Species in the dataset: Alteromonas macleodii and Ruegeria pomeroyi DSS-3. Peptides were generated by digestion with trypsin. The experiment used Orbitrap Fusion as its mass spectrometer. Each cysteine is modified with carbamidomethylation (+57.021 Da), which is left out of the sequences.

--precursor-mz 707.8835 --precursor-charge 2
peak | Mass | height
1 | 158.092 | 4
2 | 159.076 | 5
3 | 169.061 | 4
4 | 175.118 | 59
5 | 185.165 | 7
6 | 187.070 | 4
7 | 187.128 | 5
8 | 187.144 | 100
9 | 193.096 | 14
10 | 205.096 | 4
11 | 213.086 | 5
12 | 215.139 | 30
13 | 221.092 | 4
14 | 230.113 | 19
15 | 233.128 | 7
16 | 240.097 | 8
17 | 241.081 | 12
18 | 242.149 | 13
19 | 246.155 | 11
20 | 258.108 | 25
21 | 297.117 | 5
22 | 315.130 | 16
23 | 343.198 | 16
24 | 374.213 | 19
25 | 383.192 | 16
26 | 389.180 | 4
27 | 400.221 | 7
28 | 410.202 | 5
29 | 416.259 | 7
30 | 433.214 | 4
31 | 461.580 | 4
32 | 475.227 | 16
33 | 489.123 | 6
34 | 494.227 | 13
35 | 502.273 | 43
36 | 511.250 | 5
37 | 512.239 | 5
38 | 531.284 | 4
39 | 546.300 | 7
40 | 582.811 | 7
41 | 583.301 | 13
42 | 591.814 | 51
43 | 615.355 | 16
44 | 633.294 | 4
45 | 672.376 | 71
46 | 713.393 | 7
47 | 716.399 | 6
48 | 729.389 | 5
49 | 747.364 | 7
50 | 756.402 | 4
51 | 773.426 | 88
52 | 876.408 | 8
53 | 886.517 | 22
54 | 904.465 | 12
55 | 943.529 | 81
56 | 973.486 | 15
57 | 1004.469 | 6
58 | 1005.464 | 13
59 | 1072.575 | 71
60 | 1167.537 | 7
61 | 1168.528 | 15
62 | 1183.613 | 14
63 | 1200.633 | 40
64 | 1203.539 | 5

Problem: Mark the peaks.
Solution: y1 175.12, y2 246.16, y3 374.21, y4 502.27, y5 615.36, y6 672.38, y7 773.43, y8 886.52, y9 943.53, y10 1072.58, y11 1200.63, b2 215.14, b3 343.20, y1-17 158.09, y7-17 756.40, y11-17 1183.61, y11-18(2+) 591.81, b5-18 511.25, b5-17 512.24, a2 187.14, int TG 159.08, int EG-18 169.06, int EG 187.07, int QE-28 230.11, int QE-18 240.10, int LQ 242.15, int QE 258.11, int QEG-18 297.12, int QEG 315.13, int TGIQ 400.22

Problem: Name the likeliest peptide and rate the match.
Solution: TLQEGLTGIQQAR - confident, 99%
Likely co-fragmented peptide: GYDSSGMAVLSNGR (2+), giving b2 221.09, y4 433.21, y5 546.30, y7 716.40, y9 904.47